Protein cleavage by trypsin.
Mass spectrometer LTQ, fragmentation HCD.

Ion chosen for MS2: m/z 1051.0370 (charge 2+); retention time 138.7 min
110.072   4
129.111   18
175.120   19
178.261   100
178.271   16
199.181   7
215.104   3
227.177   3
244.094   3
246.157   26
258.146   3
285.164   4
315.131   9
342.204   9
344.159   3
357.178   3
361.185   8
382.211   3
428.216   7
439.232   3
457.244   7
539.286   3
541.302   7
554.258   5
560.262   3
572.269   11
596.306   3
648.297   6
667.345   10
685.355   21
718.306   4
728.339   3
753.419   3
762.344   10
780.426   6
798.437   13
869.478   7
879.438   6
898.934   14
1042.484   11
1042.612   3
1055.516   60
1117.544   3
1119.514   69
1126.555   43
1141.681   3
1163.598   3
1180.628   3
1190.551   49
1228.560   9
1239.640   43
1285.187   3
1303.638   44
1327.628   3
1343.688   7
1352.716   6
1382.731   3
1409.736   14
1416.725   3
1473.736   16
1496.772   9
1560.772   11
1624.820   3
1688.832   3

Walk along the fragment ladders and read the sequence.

Precursor m/z 1051.0370 at 2+ works out to 2100.059 Da neutral mass.

y ladder as read from the C-terminus, with water plus a proton (19.018) as the base:
y1 175.120: +156.102 = R
y2 246.157: +71.037 = A
y3 361.185: +115.028 = D
y? 648.297: +287.112 = maybe T + W; order not shown
y? 762.344: +114.047 = N
y? 1119.514: +357.170 = a gap of unknown composition
y? 1190.551: +71.037 = A
y? 1303.638: +113.087 = L/I
y? 1416.725: +113.087 = L/I
y? 1473.736: +57.011 = G
y? 1560.772: +87.036 = S
y? 1688.832: +128.060 = maybe Q, or A + G; order not shown
Intact peptide (MH+) less the final y ion: 412.23 = a gap of unknown composition

From a start of one proton (1.007), the b ions read from the N-terminal end:
b2 227.177: +226.170 = maybe L/I + L/I
b3 342.204: +115.027 = D
b? 541.302: +199.098 = maybe A + Q; order not shown
b? 685.355: +144.053 = maybe G + S; order not shown
b? 798.437: +113.082 = L/I

Given the precursor mass, the b ion at 342.204 and the y ion at 1688.832 break bonds that are 71.04 apart: A

These singly charged ions give only part of the sequence: [226.170]DA[128.060]SGLLA[357.170]N[287.112]DAR. Each L may be isoleucine.

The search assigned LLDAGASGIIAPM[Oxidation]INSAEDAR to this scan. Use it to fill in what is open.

226.170 = LL (calculated 226.168)
128.060 = GA (calculated 128.059)
357.170 = PM[Oxidation]I (calculated 357.172)
287.112 = SAE (calculated 287.112)
The peptide's calculated mass is 2100.052 Da.

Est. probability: 99%
Peaks accounted for: [(175.120, "y1"), (199.181, "a2"), (227.177, "b2"), (244.094, "internal DAG"), (246.157, "y2"), (258.146, "internal SGI"), (315.131, "internal DAGA"), (342.204, "b3"), (344.159, "y3-NH3"), (357.178, "internal LDAG"), (361.185, "y3"), (541.302, "b6"), (560.262, "y10++"), (648.297, "y6"), (667.345, "b8-H2O"), (685.355, "b8"), (762.344, "y7"), (780.426, "b9-H2O"), (798.437, "b9"), (1055.516, "y10-CH4SO"), (1119.514, "y10"), (1126.555, "y11-CH4SO"), (1190.551, "y11"), (1239.640, "y12-CH4SO"), (1303.638, "y12"), (1352.716, "y13-CH4SO"), (1409.736, "y14-CH4SO"), (1416.725, "y13"), (1473.736, "y14"), (1496.772, "y15-CH4SO"), (1560.772, "y15"), (1688.832, "y17")]